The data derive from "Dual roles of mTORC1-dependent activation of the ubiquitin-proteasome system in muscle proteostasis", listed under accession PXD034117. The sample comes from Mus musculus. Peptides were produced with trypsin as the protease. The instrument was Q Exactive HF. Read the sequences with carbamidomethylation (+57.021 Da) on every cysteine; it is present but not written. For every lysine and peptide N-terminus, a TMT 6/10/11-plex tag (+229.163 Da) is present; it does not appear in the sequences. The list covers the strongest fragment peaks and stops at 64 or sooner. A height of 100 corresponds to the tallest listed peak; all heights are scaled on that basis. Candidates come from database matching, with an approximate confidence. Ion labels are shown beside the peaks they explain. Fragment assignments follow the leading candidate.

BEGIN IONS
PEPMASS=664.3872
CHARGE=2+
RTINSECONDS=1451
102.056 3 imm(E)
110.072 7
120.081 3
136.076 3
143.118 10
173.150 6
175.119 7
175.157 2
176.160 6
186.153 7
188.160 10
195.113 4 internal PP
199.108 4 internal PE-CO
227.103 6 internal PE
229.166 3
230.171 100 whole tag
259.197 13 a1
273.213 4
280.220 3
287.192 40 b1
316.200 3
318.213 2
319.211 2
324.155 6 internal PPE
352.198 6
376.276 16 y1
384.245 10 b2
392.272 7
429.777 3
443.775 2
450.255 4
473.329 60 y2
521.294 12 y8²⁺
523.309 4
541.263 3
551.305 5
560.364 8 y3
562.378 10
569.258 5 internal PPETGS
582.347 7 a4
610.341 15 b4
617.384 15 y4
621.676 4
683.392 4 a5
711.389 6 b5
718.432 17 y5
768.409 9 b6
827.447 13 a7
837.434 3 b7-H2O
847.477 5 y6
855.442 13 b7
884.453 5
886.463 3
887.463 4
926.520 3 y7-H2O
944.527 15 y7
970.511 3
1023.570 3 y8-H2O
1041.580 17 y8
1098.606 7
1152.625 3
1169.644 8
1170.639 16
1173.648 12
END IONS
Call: GPPETGSPK
Conf.: 99%
Not ruled out: none
Precursor mass error: +3.7 ppm | Matched intensity: 70% | Bond coverage: 8 of 8 | Source protein: Ankyrin-1 (Ank1, Q02357) | Protein positions: 1753-1761 | Precursor neutral mass: 1326.760 Da